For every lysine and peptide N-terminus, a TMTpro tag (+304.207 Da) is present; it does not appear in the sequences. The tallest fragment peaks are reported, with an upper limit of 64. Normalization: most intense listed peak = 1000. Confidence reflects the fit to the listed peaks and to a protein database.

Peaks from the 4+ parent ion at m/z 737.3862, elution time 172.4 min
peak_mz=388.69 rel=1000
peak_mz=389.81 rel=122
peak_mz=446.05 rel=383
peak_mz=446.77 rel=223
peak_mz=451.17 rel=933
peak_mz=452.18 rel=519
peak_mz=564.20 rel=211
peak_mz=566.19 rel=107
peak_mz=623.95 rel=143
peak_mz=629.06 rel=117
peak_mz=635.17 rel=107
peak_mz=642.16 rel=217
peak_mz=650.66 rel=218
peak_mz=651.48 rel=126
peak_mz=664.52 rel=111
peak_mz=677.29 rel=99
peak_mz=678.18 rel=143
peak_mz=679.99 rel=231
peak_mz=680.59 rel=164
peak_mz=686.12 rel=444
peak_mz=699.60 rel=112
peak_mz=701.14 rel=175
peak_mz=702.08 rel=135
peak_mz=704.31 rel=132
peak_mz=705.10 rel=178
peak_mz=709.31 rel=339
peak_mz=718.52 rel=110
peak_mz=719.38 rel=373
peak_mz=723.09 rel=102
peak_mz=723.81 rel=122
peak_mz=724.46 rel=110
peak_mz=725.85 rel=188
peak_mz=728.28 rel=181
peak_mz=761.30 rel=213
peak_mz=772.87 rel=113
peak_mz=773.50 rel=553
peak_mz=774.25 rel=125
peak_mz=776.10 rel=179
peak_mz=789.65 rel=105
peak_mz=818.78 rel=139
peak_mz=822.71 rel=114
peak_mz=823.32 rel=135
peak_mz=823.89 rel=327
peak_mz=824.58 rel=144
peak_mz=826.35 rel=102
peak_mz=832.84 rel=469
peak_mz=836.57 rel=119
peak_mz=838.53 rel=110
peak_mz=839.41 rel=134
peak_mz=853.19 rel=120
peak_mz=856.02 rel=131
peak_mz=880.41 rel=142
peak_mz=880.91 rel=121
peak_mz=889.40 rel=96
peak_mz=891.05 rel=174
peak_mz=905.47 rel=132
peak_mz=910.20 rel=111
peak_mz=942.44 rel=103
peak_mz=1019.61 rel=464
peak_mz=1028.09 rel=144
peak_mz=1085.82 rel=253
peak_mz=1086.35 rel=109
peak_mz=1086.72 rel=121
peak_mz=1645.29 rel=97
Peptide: ALELYDQYTQDPNSIDPDLK
Posterior probability: 0.90
PTMs: only the fixed ones | Elemental formula: C119[13C]14H206N26[15N]4O44 | Calculated mass: 2945.5155 Da | Precursor error: +0.1 ppm | Bonds covered: 9 of 19 | Measured neutral mass: 2945.516 Da
Matched peaks: y4(2+) at 388.69, y5(2+) at 446.05, y1 at 451.17, y2 at 564.20, y10(2+) at 709.31, y11(2+) at 773.50, y4 at 776.10, b11(2+) at 822.71, y12(2+) at 823.89, y5 at 891.05, y13(2+) at 905.47, b15-18(2+) at 1019.61, b16(2+) at 1085.82

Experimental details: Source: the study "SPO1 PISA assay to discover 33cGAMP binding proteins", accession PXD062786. The sample originates from Bacillus phage SPO1. Sample details: material: phage-infected cell lysate; extract: soluble protein after heat treatment (PISA); multiplexed conditions: buffer control, 3′3′-cGAMP 200 µM, 3′3′-cGG 200 µM; heat gradient 48–58 °C. Digestion enzyme: trypsin. These are CID spectra acquired on Orbitrap Eclipse. Fragment masses are of low resolution, good to about 0.5 m/z.